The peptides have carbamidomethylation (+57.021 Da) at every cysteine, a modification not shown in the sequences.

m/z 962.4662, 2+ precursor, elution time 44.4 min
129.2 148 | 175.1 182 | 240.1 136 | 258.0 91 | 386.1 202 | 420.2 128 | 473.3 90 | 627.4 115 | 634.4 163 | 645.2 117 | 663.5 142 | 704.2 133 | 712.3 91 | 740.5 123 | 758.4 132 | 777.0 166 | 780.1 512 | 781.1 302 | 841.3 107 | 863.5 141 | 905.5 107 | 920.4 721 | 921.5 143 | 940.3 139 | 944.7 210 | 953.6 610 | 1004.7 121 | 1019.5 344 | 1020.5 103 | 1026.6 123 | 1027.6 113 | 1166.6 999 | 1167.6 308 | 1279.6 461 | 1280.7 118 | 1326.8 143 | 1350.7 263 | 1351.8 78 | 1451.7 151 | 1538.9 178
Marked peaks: 175.1: y1 +R, 634.4: y6, 863.5: y9 +GGD, 920.4: y10 +G, 1019.5: y11 +V, 1166.6: y12 +F, 1279.6: y13 +I, 1350.7: y14 +A, 1451.7: y15 +T, 1538.9: y16 +S, 386.1: b3 +EKQ, 473.3: b4 +S, 758.4: b7 +TAI, 905.5: b8 +F, 1004.7: b9 +V, 240.1: b2-18, 627.4: b6-18, 740.5: b7-18, 953.6: precursor-18^2, 921.5: y10 13C, 1020.5: y11 13C, 1167.6: y12 13C, 1280.7: y13 13C, 1351.8: y14 13C
Candidate sequences:
1. EKQSTAIFVGGGDMAAGER (prob. 99%)
Mods: none; Formula: C80H130N24O29S; Monoisotopic mass: 1922.9156 Da; Error: +1.2 ppm; Bond coverage: 10 of 18; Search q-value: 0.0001; Observed mass: 1922.918 Da; Order not shown by the fragments: E1-Q3, G11-D13, M14-E18

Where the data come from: The sample was obtained from Methylorubrum extorquens PA1. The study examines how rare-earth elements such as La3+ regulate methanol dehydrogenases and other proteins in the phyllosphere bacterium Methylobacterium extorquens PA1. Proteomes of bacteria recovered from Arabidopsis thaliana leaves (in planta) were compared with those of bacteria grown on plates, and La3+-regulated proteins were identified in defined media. Recorded for this sample: strain: PA1; material: bacterial cells. enzyme=trypsin. Acquisition: HCD on Orbitrap Fusion. Fragment tolerance: 0.5 m/z.